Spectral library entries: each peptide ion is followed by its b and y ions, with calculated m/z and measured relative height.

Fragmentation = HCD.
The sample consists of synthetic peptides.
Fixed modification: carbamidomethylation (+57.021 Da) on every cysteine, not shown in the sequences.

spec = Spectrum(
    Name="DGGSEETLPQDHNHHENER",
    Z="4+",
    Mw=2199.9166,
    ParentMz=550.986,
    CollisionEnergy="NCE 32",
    peaks=[(173.056, 15, "b2"), (175.119, 3, "y1"), (230.077, 8, "b3"), (317.109, 3, "b4"), (342.657, 4, "y5^2"), (358.160, 1, "y8^3"), (418.204, 2, "y3"), (446.152, 1, "b5"), (471.540, 46, "y11^3"), (509.235, 6, "y12^3"), (536.737, 7, "y8^2"), (542.917, 2, "y13^3"), (547.247, 4, "y4"), (585.931, 2, "y14^3"), (594.250, 7, "y9^2"), (595.247, 3, "b16^3"), (628.945, 3, "y15^3"), (676.242, 2, "b7"), (676.963, 2, "y17^3"), (684.306, 5, "y5"), (706.806, 100, "y11^2"), (763.348, 11, "y12^2"), (813.872, 9, "y13^2"), (821.365, 3, "y6"), (878.393, 5, "y14^2"), (935.408, 2, "y7"), (1072.467, 2, "y8")]
)

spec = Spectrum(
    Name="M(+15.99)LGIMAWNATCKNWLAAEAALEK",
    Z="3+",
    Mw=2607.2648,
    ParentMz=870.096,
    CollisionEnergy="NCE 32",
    peaks=[(147.113, 30, "y1"), (261.127, 100, "b2"), (276.155, 20, "y2"), (318.148, 71, "b3"), (389.239, 18, "y3"), (431.232, 25, "b4"), (460.277, 24, "y4"), (531.314, 35, "y5"), (660.356, 19, "y6"), (731.393, 45, "y7"), (802.430, 77, "y8"), (802.909, 17, "y14^2"), (895.449, 27, "y16^2"), (915.515, 46, "y9"), (988.488, 24, "y17^2"), (1024.007, 29, "y18^2"), (1089.527, 32, "y19^2"), (1101.594, 25, "y10"), (1174.580, 33, "y21^2"), (1215.637, 25, "y11")]
)

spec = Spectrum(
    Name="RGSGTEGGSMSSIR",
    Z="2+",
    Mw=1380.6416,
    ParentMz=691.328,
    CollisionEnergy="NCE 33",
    peaks=[(175.119, 100, "y1"), (588.274, 25, "b6"), (604.272, 12, "b13^2"), (789.349, 34, "b9"), (794.383, 43, "y8"), (920.389, 13, "b10"), (923.425, 11, "y9"), (1007.421, 21, "b11"), (1081.494, 14, "y11"), (1094.453, 39, "b12"), (1207.537, 26, "b13"), (1225.548, 42, "y13")]
)

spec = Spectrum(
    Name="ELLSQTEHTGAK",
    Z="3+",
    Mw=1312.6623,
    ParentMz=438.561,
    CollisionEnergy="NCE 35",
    peaks=[(147.113, 32, "y1"), (218.150, 8, "y2"), (243.134, 17, "b2"), (275.171, 16, "y3"), (372.188, 21, "y7^2"), (376.219, 43, "y4"), (436.217, 15, "y8^2"), (479.733, 78, "y9^2"), (513.278, 45, "y5"), (536.275, 15, "y10^2"), (642.321, 33, "y6"), (743.368, 100, "y7"), (871.427, 10, "y8"), (958.459, 24, "y9")]
)

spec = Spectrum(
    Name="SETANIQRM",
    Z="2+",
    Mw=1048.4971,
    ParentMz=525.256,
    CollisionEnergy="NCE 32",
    peaks=[(150.058, 8, "y1"), (217.082, 64, "b2"), (306.159, 20, "y2"), (318.130, 13, "b3"), (434.218, 38, "y3"), (547.302, 27, "y4"), (616.294, 5, "b6"), (661.345, 78, "y5"), (732.382, 67, "y6"), (833.430, 100, "y7")]
)

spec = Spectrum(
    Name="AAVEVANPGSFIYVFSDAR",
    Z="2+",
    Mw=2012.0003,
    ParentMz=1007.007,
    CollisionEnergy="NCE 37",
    peaks=[(143.081, 13, "b2"), (175.119, 18, "y1"), (242.150, 44, "b3"), (246.156, 100, "y2"), (361.183, 9, "y3"), (371.193, 52, "b4"), (448.215, 10, "y4"), (470.261, 14, "b5"), (541.298, 6, "b6"), (595.283, 18, "y5"), (655.341, 2, "b7"), (679.841, 1, "y12^2"), (694.352, 13, "y6"), (857.415, 24, "y7"), (970.499, 12, "y8"), (971.489, 6, "y18^2"), (1117.568, 9, "y9"), (1204.600, 7, "y10"), (1261.621, 13, "y11"), (1358.674, 84, "y12"), (1472.717, 17, "y13"), (1543.754, 19, "y14"), (1642.822, 4, "y15"), (1771.865, 1, "y16")]
)

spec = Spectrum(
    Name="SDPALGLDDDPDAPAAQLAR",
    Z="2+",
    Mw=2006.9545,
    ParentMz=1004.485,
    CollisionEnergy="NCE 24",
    peaks=[(175.119, 8, "y1"), (246.156, 10, "y2"), (300.119, 4, "b3"), (359.240, 7, "y3"), (371.156, 30, "b4"), (484.240, 39, "b5"), (487.299, 11, "y4"), (541.262, 20, "b6"), (558.336, 4, "y5"), (629.373, 8, "y6"), (654.346, 29, "b7"), (726.426, 45, "y7"), (762.868, 4, "y15^2"), (769.373, 6, "b8"), (797.463, 12, "y8"), (819.410, 18, "y16^2"), (884.400, 4, "b9"), (903.455, 100, "y18^2"), (999.427, 13, "b10"), (1009.543, 66, "y10"), (1124.569, 13, "y11"), (1239.596, 13, "y12"), (1282.543, 9, "b13"), (1354.623, 33, "y13"), (1467.707, 11, "y14"), (1524.729, 45, "y15"), (1637.813, 7, "y16")]
)

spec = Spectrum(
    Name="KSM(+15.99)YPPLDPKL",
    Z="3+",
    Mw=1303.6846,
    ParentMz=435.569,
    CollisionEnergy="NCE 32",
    peaks=[(132.102, 6, "y1"), (182.088, 1, "b3^2"), (216.134, 2, "b2"), (236.642, 1, "y4^2"), (260.197, 20, "y2"), (263.620, 2, "b4^2"), (312.147, 7, "b5^2"), (341.710, 1, "y6^2"), (357.250, 95, "y3"), (360.673, 4, "b6^2"), (363.170, 13, "b3"), (390.237, 1, "y7^2"), (472.277, 10, "y4"), (526.233, 100, "b4"), (585.361, 7, "y5"), (623.286, 26, "b5"), (682.413, 33, "y6"), (779.466, 4, "y7")]
)